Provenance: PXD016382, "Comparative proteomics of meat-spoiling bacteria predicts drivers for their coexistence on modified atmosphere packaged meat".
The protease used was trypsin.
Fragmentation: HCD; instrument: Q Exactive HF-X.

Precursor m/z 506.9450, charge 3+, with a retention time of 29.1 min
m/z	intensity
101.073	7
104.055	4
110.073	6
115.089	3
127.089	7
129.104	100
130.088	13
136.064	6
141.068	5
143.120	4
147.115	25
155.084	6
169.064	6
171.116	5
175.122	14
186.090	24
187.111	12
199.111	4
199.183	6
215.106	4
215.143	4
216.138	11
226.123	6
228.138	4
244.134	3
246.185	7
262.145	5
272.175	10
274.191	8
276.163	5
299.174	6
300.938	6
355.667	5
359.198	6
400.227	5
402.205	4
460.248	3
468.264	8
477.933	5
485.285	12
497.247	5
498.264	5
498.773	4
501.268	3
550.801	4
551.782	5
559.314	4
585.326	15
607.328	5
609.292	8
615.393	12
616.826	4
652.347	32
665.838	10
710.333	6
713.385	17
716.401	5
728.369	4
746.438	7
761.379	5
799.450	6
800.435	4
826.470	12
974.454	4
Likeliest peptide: SKADQDKMGQALVK
Confidence in the match: 99%
Not ruled out: none in contention
Chemical formula: C63H111N19O22S | Calculated mass: 1517.7872 Da | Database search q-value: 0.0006 | Observed mass: 1517.813 Da
Fragment assignments: 101.073: Imm-Q, 104.055: Imm-M, 129.104: y1-H2O+, 130.088: y1-NH3+, 147.115: y1+, 199.111: b2-NH3+, 216.138: b2+, 246.185: y2+, 402.205: b4+, 477.933: y13+++, 501.268: precursor-NH3+++, 550.801: y10-NH3++, 559.314: y10++, 615.393: y6+, 616.826: y11++, 652.347: y12++, 716.401: y13++, 746.438: y7+